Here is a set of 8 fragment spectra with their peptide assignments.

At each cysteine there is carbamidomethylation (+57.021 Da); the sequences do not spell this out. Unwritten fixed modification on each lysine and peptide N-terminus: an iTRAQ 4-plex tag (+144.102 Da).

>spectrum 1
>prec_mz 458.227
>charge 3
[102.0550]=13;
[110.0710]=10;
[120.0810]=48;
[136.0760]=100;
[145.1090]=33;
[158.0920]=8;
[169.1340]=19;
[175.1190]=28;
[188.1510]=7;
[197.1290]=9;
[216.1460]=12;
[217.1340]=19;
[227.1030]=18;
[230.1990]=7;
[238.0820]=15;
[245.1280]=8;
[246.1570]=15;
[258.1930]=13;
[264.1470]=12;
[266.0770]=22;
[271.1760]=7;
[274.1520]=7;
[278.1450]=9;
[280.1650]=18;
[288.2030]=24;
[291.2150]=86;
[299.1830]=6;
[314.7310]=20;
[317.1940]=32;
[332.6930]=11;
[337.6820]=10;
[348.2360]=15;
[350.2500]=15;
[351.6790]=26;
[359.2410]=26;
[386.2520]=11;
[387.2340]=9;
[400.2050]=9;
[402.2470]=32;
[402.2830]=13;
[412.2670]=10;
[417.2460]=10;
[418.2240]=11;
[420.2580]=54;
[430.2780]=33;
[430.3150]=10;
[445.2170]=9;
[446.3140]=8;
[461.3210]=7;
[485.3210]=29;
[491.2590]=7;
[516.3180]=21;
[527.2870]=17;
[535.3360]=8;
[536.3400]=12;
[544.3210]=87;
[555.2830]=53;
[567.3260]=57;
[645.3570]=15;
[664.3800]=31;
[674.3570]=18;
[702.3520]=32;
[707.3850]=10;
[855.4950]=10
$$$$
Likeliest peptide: LCHFPVTEEP
Match confidence: fairly high
Mods: only the fixed ones
Bonds covered: 5 of 9
Source protein: Nucleoside diphosphate kinase homolog 5 (Nme5, Q99MH5)
Position in protein: 202-211
Taxon: Mus musculus
Order not fixed by the main ion series: V6-P10
Fragment annotation:
mz,ion
258.1930,b1 +L
418.2240,b2 +C
555.2830,b3 +H
278.1450,b3 2+
702.3520,b4 +F
351.6790,b4 2+
400.2050,b5 2+ +P
227.1030,y2-H2O
491.2590,b7-H2O 2+
230.1990,a1
527.2870,a3
674.3570,a4
102.0550,imm(E)
110.0710,imm(H)
120.0810,imm(F)
145.1090,intact tag

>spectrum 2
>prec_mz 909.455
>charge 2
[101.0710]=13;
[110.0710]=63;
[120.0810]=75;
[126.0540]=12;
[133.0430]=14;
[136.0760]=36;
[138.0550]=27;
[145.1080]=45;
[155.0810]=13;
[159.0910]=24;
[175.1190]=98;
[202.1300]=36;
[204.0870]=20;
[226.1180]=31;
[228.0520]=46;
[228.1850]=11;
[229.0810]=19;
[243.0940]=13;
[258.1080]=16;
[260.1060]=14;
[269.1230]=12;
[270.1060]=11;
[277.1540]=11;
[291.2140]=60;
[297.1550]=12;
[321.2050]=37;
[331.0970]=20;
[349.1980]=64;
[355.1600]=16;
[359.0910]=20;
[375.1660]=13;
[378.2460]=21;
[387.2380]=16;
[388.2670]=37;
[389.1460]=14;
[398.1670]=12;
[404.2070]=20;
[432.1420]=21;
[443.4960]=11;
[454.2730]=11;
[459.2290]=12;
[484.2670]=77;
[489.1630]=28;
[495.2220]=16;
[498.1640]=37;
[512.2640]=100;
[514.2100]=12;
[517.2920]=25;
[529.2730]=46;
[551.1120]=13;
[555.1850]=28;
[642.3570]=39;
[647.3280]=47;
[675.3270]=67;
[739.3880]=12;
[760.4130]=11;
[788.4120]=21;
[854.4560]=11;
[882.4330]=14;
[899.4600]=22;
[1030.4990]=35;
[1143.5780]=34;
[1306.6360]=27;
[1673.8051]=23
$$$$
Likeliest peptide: GFYYLMQELPQER
Match confidence: high
Mods: only the fixed ones
Bonds covered: 9 of 12
Source protein: Long-chain specific acyl-CoA dehydrogenase, mitochondrial (Acadl, P51174)
Position in protein: 280-292
Taxon: Mus musculus
Order not fixed by the main ion series: Q7-E8, P10-E12
Fragment annotation:
mz,ion
175.1190,y1 +R
529.2730,y4 +PQE
642.3570,y5 +L
899.4600,y7 +QE
1030.4990,y8 +M
1143.5780,y9 +L
1306.6360,y10 +Y
202.1300,b1 +G
349.1980,b2 +F
512.2640,b3 +Y
675.3270,b4 +Y
788.4120,b5 +L
882.4330,y7-NH3
321.2050,a2
484.2670,a3
647.3280,a4
760.4130,a5
226.1180,int PQ
258.1080,int QE
260.1060,int MQ
277.1540,int YL
355.1600,int PQE
389.1460,int MQE
101.0710,imm(Q)
120.0810,imm(F)
136.0760,imm(Y)
145.1080,intact tag

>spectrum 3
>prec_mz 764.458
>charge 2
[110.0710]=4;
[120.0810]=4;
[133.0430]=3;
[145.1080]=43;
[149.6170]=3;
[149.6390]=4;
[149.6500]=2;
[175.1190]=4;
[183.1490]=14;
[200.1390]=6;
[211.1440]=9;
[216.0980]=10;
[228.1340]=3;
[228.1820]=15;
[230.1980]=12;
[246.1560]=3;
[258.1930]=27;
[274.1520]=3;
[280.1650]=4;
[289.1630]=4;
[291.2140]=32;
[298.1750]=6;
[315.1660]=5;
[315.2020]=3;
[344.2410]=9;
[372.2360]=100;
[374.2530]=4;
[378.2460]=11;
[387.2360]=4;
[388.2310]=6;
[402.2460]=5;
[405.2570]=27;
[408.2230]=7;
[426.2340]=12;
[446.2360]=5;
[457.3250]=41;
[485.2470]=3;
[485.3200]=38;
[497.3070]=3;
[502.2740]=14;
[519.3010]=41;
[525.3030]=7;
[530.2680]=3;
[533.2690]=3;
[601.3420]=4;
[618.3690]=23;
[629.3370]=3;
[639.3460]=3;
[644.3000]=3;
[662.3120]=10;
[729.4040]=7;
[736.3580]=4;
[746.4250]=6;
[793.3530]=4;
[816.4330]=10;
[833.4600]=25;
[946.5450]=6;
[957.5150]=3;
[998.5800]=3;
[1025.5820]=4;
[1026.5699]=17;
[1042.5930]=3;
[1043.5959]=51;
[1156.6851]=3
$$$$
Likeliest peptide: LNIPISQVNNK
Match confidence: high
Mods: only the fixed ones
Bonds covered: 10 of 10
Source protein: Sodium/potassium-transporting ATPase subunit alpha-4 (Atp1a4, Q9WV27)
Position in protein: 657-667
Taxon: Mus musculus
Order not fixed by the main ion series: none
Fragment annotation:
mz,ion
291.2140,y1 +K
405.2570,y2 +N
519.3010,y3 +N
618.3690,y4 +V
746.4250,y5 +Q
833.4600,y6 +S
946.5450,y7 +I
1043.5959,y8 +P
1156.6851,y9 +I
258.1930,b1 +L
372.2360,b2 +N
485.3200,b3 +I
388.2310,y2-NH3
502.2740,y3-NH3
601.3420,y4-NH3
729.4040,y5-NH3
816.4330,y6-NH3
1025.5820,y8-H2O
1026.5699,y8-NH3
230.1980,a1
344.2410,a2
457.3250,a3
183.1490,int IP-CO
200.1390,int NI-CO
211.1440,int IP
216.0980,int SQ
228.1340,int NI
280.1650,int PIS-H2O
298.1750,int PIS
315.1660,int SQV
426.2340,int PISQ
525.3030,int PISQV
639.3460,int PISQVN
145.1080,intact tag

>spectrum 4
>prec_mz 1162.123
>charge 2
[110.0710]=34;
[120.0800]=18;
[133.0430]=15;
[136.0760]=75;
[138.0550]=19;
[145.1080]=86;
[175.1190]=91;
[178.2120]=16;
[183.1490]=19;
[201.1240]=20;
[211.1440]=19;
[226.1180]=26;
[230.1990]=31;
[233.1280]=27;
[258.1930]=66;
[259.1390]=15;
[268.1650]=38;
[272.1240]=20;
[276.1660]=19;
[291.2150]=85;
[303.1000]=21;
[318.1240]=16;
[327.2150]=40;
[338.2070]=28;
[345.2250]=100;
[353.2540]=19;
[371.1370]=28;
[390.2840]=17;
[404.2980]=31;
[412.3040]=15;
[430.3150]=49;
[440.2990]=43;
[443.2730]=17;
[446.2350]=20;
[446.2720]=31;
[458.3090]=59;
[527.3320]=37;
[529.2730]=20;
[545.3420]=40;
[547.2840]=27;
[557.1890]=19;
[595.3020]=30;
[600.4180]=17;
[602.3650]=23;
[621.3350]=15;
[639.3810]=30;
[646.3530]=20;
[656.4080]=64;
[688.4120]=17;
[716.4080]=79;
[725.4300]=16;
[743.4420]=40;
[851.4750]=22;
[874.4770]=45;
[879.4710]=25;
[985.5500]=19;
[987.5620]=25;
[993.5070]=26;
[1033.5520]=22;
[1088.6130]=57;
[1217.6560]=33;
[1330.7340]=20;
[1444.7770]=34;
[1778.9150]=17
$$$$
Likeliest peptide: LSISGNYNLETLMSPLGITR
Match confidence: high
Mods: only the fixed ones
Bonds covered: 17 of 19
Source protein: Alpha-1-antitrypsin 1-5 (Serpina1e, Q00898)
Position in protein: 309-328
Taxon: Mus musculus
Order not fixed by the main ion series: P15-L16, G17-I18
Fragment annotation:
mz,ion
175.1190,y1 +R
276.1660,y2 +T
446.2720,y4 +GI
656.4080,y6 +PL
743.4420,y7 +S
874.4770,y8 +M
987.5620,y9 +L
1088.6130,y10 +T
1217.6560,y11 +E
1330.7340,y12 +L
1444.7770,y13 +N
1778.9150,y16 +GNY
258.1930,b1 +L
345.2250,b2 +S
458.3090,b3 +I
545.3420,b4 +S
602.3650,b5 +G
716.4080,b6 +N
879.4710,b7 +Y
993.5070,b8 +N
259.1390,y2-NH3
639.3810,y6-NH3
725.4300,y7-H2O
327.2150,b2-H2O
440.2990,b3-H2O
527.3320,b4-H2O
230.1990,a1
430.3150,a3
688.4120,a6
851.4750,a7
183.1490,int PL-CO
201.1240,int SI
211.1440,int PL
268.1650,int PLG
136.0760,imm(Y)
145.1080,intact tag

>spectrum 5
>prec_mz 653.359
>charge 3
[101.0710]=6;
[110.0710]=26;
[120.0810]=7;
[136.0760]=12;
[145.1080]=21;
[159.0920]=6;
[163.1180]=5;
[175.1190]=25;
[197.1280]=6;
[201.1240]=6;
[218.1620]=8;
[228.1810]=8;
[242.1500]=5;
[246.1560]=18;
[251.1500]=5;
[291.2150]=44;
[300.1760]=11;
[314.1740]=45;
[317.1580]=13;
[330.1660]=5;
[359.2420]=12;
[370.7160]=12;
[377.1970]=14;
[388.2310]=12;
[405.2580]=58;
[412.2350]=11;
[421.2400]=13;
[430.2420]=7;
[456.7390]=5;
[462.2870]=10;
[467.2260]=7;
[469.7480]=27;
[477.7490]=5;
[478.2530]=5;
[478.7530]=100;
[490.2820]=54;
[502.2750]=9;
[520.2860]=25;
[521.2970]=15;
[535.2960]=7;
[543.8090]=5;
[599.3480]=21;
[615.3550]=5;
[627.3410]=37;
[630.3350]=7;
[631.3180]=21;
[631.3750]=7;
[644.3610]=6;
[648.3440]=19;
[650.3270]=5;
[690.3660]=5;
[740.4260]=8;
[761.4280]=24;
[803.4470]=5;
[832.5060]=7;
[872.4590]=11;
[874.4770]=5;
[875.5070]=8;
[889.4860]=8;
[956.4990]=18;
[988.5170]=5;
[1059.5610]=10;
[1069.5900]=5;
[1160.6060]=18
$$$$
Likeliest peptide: TMLHLTDIQLQDNK
Match confidence: high
Mods: only the fixed ones
Bonds covered: 13 of 13
Source protein: Phosphatidylinositol-3-phosphatase SAC1 (Sacm1l, Q9EP69)
Position in protein: 103-116
Taxon: Mus musculus
Order not fixed by the main ion series: none
Fragment annotation:
mz,ion
291.2150,y1 +K
405.2580,y2 +N
520.2860,y3 +D
648.3440,y4 +Q
761.4280,y5 +L
889.4860,y6 +Q
246.1560,b1 +T
377.1970,b2 +M
490.2820,b3 +L
627.3410,b4 +H
314.1740,b4 2+
740.4260,b5 +L
370.7160,b5 2+
421.2400,b6 2+ +T
956.4990,b7 +D
478.7530,b7 2+
1069.5900,b8 +I
535.2960,b8 2+
388.2310,y2-NH3
502.2750,y3-H2O
630.3350,y4-H2O
631.3180,y4-NH3
872.4590,y6-NH3
412.2350,b6-H2O 2+
469.7480,b7-H2O 2+
218.1620,a1
462.2870,a3
599.3480,a4
242.1500,int IQ
251.1500,int LH
330.1660,int LTD
467.2260,int HLTD
101.0710,imm(Q)
110.0710,imm(H)
145.1080,intact tag

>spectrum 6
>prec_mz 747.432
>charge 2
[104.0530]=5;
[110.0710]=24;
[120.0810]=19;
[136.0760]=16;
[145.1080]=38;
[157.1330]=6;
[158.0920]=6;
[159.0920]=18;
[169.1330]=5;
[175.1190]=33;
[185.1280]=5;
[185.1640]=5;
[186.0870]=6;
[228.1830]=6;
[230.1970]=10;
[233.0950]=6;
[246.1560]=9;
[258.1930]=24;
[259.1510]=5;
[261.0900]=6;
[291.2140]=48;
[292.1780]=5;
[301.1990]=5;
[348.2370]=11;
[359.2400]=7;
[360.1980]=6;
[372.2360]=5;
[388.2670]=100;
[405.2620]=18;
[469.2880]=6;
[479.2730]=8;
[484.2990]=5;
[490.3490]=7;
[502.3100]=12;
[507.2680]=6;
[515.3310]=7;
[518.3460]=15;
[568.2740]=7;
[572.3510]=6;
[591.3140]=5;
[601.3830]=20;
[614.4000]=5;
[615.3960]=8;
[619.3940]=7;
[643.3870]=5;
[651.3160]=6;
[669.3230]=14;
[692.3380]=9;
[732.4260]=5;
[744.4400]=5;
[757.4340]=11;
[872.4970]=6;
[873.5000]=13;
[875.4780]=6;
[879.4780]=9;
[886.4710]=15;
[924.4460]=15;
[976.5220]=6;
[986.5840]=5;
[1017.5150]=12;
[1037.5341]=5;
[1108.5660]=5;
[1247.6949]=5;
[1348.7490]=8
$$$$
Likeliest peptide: LFLTMEINPK
Match confidence: high
Mods: only the fixed ones
Bonds covered: 9 of 9
Source protein: Cytoplasmic dynein 1 heavy chain 1 (Dync1h1, Q9JHU4)
Position in protein: 4122-4131
Taxon: Mus musculus
Order not fixed by the main ion series: none
Fragment annotation:
mz,ion
291.2140,y1 +K
388.2670,y2 +P
502.3100,y3 +N
615.3960,y4 +I
744.4400,y5 +E
875.4780,y6 +M
976.5220,y7 +T
258.1930,b1 +L
405.2620,b2 +F
518.3460,b3 +L
619.3940,b4 +T
879.4780,b6 +ME
484.2990,y3-H2O
601.3830,b4-H2O
732.4260,b5-H2O
230.1970,a1
490.3490,a3
233.0950,int TM
261.0900,int ME
104.0530,imm(M)
120.0810,imm(F)
145.1080,intact tag

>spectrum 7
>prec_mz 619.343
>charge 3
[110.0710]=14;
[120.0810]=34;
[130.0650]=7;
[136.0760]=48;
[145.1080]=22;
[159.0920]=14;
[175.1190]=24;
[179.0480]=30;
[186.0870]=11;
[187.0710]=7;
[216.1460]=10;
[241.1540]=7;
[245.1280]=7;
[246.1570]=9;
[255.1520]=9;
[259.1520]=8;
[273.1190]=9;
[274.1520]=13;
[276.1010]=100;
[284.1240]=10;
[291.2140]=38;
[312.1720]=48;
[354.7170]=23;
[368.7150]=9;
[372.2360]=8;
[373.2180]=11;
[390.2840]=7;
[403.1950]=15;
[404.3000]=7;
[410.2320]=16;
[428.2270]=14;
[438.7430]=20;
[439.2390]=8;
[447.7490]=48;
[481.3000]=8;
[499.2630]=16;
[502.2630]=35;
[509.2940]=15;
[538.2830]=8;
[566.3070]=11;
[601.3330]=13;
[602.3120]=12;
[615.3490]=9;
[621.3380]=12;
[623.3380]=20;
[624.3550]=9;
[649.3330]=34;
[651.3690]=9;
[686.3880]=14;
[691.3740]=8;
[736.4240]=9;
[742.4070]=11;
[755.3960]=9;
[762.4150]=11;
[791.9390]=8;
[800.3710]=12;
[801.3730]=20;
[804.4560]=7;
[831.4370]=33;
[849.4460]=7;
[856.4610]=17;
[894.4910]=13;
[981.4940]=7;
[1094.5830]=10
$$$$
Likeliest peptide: EVLEALGEVMVNRPR
Match confidence: fairly high
Mods: only the fixed ones
Bonds covered: 5 of 14
Source protein: ATP-binding cassette sub-family F member 1 (Abcf1, Q6P542)
Position in protein: 822-836
Taxon: Mus musculus
Order not fixed by the main ion series: L3-E4, L6-P14
Fragment annotation:
mz,ion
175.1190,y1 +R
621.3380,y11 2+
742.4070,y13 2+ +LE
791.9390,y14 2+ +V
274.1520,b1 +E
373.2180,b2 +V
615.3490,b4 +LE
686.3880,b5 +A
624.3550,y5-NH3
755.3960,y6-NH3
246.1570,a1
145.1080,intact tag

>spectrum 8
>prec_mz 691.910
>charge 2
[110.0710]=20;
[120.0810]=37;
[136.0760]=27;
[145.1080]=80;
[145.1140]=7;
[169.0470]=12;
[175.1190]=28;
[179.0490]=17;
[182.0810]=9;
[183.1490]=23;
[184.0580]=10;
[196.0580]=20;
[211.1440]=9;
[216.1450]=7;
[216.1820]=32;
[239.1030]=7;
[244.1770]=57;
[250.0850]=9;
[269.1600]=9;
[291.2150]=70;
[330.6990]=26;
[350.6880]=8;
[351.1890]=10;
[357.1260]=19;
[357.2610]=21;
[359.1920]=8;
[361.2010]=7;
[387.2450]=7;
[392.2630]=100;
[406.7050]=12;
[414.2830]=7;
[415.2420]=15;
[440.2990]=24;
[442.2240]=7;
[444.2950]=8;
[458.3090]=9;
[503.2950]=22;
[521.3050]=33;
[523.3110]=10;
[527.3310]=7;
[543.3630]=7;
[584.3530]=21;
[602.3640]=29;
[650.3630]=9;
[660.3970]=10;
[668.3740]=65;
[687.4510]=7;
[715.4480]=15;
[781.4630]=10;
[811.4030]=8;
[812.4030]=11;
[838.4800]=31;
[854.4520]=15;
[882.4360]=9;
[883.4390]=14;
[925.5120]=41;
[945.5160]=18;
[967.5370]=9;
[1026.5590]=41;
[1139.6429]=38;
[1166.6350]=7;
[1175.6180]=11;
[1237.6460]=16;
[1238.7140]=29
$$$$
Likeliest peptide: VLTSGIFETK
Match confidence: high
Mods: only the fixed ones
Bonds covered: 9 of 9
Source protein: Guanine nucleotide-binding protein G(s) subunit alpha isoforms XLas (Gnas, Q6R0H7)
Position in protein: 941-950
Taxon: Mus musculus
Order not fixed by the main ion series: none
Fragment annotation:
mz,ion
291.2150,y1 +K
392.2630,y2 +T
521.3050,y3 +E
668.3740,y4 +F
781.4630,y5 +I
838.4800,y6 +G
925.5120,y7 +S
1026.5590,y8 +T
1139.6429,y9 +L
244.1770,b1 +V
357.2610,b2 +L
458.3090,b3 +T
602.3640,b5 +SG
715.4480,b6 +I
503.2950,y3-H2O
650.3630,y4-H2O
440.2990,b3-H2O
527.3310,b4-H2O
584.3530,b5-H2O
216.1820,a1
687.4510,a6
359.1920,int LTSG
120.0810,imm(F)
145.1080,intact tag

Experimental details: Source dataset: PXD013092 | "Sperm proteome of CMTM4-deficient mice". The sample was prepared from Mus musculus. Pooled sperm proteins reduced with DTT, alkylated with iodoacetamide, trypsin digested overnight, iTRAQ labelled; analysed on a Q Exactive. Recorded for this sample: material: sperm; itraq mix: Cmtm4 knockout and wild type. Digestion of the proteins employed trypsin. Spectrometer: Q Exactive.